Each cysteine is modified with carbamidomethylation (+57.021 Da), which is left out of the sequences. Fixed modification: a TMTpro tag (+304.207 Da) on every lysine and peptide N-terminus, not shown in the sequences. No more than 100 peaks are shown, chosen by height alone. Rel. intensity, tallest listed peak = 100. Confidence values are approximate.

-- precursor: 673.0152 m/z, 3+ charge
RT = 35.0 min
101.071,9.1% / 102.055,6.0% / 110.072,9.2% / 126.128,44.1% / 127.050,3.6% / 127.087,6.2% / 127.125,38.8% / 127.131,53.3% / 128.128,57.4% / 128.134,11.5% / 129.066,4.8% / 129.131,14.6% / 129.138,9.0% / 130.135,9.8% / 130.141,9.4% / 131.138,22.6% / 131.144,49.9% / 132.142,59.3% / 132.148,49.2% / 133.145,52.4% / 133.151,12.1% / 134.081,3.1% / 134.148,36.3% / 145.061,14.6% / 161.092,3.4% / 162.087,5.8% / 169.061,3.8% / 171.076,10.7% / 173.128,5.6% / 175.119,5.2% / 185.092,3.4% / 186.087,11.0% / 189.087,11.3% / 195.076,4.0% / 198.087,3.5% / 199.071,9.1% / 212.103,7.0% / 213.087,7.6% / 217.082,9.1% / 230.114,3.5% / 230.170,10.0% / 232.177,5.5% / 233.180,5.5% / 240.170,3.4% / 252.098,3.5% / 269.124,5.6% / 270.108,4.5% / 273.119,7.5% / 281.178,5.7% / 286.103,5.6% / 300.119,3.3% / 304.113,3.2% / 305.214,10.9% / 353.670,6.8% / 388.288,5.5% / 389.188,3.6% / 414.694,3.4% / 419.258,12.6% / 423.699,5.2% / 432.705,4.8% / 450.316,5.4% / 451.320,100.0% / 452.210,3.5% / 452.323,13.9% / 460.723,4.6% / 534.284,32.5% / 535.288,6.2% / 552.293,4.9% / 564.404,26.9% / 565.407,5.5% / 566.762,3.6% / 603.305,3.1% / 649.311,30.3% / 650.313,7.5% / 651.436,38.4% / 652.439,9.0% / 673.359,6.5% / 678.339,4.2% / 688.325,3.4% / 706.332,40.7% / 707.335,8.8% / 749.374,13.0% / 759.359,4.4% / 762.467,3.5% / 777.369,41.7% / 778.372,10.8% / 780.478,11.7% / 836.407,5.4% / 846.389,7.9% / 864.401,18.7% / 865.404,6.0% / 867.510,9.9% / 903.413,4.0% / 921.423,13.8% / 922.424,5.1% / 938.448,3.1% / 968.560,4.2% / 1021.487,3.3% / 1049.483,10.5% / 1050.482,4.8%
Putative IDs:
- NDN[+0.9840]GASGQTSESIK - 0.99
Modified residues: deamidation on N3; Calculated mass: 2016.0257 Da; Mass error: -0.9 ppm; Matched intensity: 88%; Bond coverage: 13 of 13; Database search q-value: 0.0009; Protein match: SAFB-like transcription modulator (SLTM, Q9NWH9); Location: 528-541; Protein's organism: Homo sapiens; Neutral mass: 2016.024 Da; Order taken from the database: none
Assigned peaks: 101.071 = immonium Q, 102.055 = immonium E, 126.128 = reporter, 127.050 = SG-18 internal, 127.125 = reporter, 127.131 = reporter, 128.128 = reporter, 128.134 = reporter, 129.066 = GA internal, 129.131 = reporter, 129.138 = reporter, 130.135 = reporter, 130.141 = reporter, 131.138 = reporter, 131.144 = reporter, 132.142 = reporter, 132.148 = reporter, 133.145 = reporter, 133.151 = reporter, 134.148 = reporter, 145.061 = SG internal, 161.092 = TS-28 internal, 171.076 = TS-18 internal, 186.087 = GQ internal, 189.087 = TS internal, 199.071 = SE-18 internal, 212.103 = QT-18 internal, 217.082 = SE internal, 230.114 = QT internal, 273.119 = SGQ internal, 286.103 = SES-18 internal, 304.113 = SES internal, 305.214 = tag ion, 419.258 = b1, 451.320 = y1, 452.323 = y1 isotope, 534.284 = b2, 535.288 = b2 isotope, 564.404 = y2, 565.407 = y2 isotope, 649.311 = b3, 650.313 = b3 isotope, 651.436 = y3, 652.439 = y3 isotope, 678.339 = a4, 688.325 = b4-18, 706.332 = b4, 707.335 = b4 isotope, 749.374 = a5, 759.359 = b5-18, 762.467 = y4-18, 777.369 = b5, 778.372 = b5 isotope, 780.478 = y4, 836.407 = a6, 846.389 = b6-18, 864.401 = b6, 865.404 = b6 isotope, 867.510 = y5, 903.413 = b7-18, 921.423 = b7, 922.424 = b7 isotope, 968.560 = y6, 1021.487 = a8, 1049.483 = b8, 1050.482 = b8 isotope

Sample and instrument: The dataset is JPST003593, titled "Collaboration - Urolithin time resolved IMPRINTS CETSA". This one is from Homo sapiens. The sample: strain: HEK293; material: cells; fraction: 2. Protein digestion was performed with trypsin. Precursors were fragmented using HCD; instrument: Q Exactive.